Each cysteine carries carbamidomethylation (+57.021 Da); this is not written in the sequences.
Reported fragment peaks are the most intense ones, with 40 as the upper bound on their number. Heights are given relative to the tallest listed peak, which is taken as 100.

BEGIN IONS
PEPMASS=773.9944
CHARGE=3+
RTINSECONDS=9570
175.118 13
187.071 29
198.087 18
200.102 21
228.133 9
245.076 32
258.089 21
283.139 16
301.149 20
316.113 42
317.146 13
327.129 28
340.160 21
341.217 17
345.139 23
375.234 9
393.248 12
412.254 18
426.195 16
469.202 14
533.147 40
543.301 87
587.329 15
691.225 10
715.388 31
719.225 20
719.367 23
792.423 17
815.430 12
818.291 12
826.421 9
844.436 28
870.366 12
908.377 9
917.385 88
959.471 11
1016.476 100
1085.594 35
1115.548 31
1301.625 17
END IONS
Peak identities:
y3	393.248
y5	587.329
y7	715.388
y8	844.436
y10	1016.476
y11	1115.548
y12	1301.625
y16²⁺	917.385
b2	200.102
b3	301.149
y8-H2O	826.421
y16-H2O²⁺	908.377
b3-H2O	283.139
b4-H2O	340.160
b5-H2O	469.202
internal-GE	187.071
internal-DE	245.076
internal-PC	258.089
internal-GTGE	345.139
internal-PCCD	533.147
internal-PCCDW	719.225
internal-PCCDWV	818.291
Suggested sequence: (+43.01)-VGTGEPCCDWVGDEGAGHFVK
Confidence: 0.99
Next best: none found
Modifications: carbamylation on the N-terminus
Molecular formula: C98H142N28O34S2
Calculated mass: 2318.9685 Da
Precursor mass error: -3.1 ppm
Intensity explained: 61%
Stretches of unproven order: V1-G2, G4-E5, P6-D9, G12-D13, G15-A16, G17-H18, F19-K21

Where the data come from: The specimen is from Homo sapiens. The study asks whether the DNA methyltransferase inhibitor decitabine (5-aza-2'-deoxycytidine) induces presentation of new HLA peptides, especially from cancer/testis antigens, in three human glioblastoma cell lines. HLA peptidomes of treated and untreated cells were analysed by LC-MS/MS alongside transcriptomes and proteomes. Conditions of this sample: material: glioblastoma cell line cells. Ion dissociation was performed by HCD.